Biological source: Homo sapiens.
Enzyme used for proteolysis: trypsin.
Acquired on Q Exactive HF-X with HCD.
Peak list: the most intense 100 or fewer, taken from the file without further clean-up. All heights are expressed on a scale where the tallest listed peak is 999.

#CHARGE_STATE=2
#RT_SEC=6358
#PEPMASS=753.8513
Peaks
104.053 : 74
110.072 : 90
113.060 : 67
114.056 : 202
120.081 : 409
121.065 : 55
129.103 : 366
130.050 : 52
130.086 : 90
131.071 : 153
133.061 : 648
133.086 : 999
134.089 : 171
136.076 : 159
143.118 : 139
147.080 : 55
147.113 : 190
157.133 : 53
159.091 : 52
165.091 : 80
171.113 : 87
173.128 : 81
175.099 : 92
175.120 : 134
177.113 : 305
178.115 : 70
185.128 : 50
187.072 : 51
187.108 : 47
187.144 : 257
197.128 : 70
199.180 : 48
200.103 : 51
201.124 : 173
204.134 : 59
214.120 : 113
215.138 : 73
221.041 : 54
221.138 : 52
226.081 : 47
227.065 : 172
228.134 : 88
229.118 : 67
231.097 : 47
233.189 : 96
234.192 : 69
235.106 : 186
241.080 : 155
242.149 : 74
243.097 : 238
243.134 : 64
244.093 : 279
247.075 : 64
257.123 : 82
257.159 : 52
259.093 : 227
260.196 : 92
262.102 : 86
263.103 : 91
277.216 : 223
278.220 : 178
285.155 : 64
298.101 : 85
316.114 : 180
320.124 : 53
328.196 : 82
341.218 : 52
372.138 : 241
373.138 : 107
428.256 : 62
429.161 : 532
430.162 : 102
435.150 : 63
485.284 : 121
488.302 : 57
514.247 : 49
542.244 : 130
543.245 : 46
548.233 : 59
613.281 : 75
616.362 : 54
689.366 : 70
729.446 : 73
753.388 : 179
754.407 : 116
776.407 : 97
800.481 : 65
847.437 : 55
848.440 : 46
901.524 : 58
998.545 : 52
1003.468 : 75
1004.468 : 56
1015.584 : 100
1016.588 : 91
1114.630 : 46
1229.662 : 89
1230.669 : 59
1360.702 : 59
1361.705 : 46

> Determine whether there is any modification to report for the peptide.
No reportable modification.

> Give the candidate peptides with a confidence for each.
* DFGDLDLNLIEEN - 99%

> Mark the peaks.
Imm-F (120.081), y1 (133.061), a2 (235.106), y2-H2O (244.093), y2 (262.102), b2 (263.103), b3 (320.124), y3-H2O (373.138), b4 (435.150), b5 (548.233), b9 (1003.468), b9 isotope (1004.468)

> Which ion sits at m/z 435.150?
The ion at m/z 435.150 is b4, corresponding to the first 4 residues (DFGD), charge 1+.

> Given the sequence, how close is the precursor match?
Against the calculated m/z of 753.8516, the error is -0.3 ppm.